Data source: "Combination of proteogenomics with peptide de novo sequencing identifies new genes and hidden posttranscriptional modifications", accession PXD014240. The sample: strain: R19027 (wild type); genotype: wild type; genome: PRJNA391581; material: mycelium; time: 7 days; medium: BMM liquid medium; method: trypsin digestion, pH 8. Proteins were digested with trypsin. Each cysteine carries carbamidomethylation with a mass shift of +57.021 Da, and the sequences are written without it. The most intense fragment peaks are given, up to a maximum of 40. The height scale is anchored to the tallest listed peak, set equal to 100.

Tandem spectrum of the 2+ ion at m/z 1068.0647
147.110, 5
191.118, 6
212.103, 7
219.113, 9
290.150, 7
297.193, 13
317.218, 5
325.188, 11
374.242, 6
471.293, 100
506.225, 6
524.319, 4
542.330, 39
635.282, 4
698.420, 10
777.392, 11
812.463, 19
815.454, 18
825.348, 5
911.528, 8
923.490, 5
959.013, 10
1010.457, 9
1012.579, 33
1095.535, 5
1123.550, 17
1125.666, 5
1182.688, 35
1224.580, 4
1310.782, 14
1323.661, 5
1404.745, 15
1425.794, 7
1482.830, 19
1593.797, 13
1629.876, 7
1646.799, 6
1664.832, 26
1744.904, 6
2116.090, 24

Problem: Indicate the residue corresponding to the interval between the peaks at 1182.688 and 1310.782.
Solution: The gap equals 128.094 and corresponds to lysine (K), which has a residue mass of 128.095.

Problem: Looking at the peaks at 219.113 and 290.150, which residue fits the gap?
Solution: The two peaks differ by 71.037; this matches alanine (A), residue mass 71.037.

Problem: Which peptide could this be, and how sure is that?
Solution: AFATDFGDKGITVNGVAPGGIK (near certain)

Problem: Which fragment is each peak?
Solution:
317.218	y3
374.242	y4
471.293	y5
542.330	y6
698.420	y8
812.463	y9
911.528	y10
1012.579	y11
1125.666	y12
1182.688	y13
1310.782	y14
1482.830	y16
815.454	y17^2
923.490	y19^2
959.013	y20^2
219.113	b2
290.150	b3
506.225	b5
825.348	b8
1010.457	b10
1123.550	b11
1224.580	b12
1323.661	b13
1593.797	b16
1664.832	b17
635.282	b6-H2O
191.118	a2
212.103	int. PGG
325.188	int. GVAP

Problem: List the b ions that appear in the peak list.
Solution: b2, b3, b5, b8, b10, b11, b12, b13, b16 and b17.

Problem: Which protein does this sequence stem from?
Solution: Putative tetrahydroxynaphthalene reductase (teh, A7DWM4), residues 176 to 197 (other genes whose proteins hold it: 1).

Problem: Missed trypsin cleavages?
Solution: The enzyme failed to cut after K9, giving a count of 1.